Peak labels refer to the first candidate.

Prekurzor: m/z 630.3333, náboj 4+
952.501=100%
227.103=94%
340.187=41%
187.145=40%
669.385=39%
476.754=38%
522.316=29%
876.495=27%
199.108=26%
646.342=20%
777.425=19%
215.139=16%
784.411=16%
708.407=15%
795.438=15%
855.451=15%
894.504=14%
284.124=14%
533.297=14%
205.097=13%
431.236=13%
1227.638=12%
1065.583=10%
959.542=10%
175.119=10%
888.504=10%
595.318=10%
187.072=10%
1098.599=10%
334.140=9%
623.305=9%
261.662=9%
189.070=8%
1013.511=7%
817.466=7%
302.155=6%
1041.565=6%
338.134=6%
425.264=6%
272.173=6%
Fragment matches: y1 (175.119), int GE (187.072), a2 (187.145), int EP-CO (199.108), int FG (205.097), b2 (215.139), int EP (227.103), y4++ (261.662), int GEP (284.124), int FGE (334.140), int PEL (340.187), y3 (425.264), y11+++ (431.236), y8++ (476.754), y4 (522.316), y9++ (533.297), b6 (595.318), int PELPAD (623.305), y11++ (646.342), y5 (669.385), b7 (708.407), b8-H2O (777.425), y6 (784.411), b8 (795.438), y7 (855.451), b9-H2O (876.495), b9 (894.504), y8 (952.501), b10 (1041.565), y9 (1065.583), b11 (1098.599), b12 (1227.638)
Best candidate: TIVSHGISVFGEPELPADFPHLR (prob. 99%)
Formula: C116H176N30O33; Calculated monoisotopic mass: 2517.3016 Da; Mass error: +1.0 ppm; Matched intensity: 92%; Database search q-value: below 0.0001; Protein: Extracellular solute-binding protein, family 5 (Pden_1807, A1B310); Protein's organism: Paracoccus denitrificans; Measured neutral mass: 2517.304 Da

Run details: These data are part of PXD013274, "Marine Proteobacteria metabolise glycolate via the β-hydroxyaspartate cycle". Biological source: Paracoccus denitrificans PD1222. The sample: strain: PD1222; material: cells; time: mid-exponential phase; extract: SDS lysate, tryptic peptides (SP3). Digestion: trypsin. Acquisition was done on Q Exactive.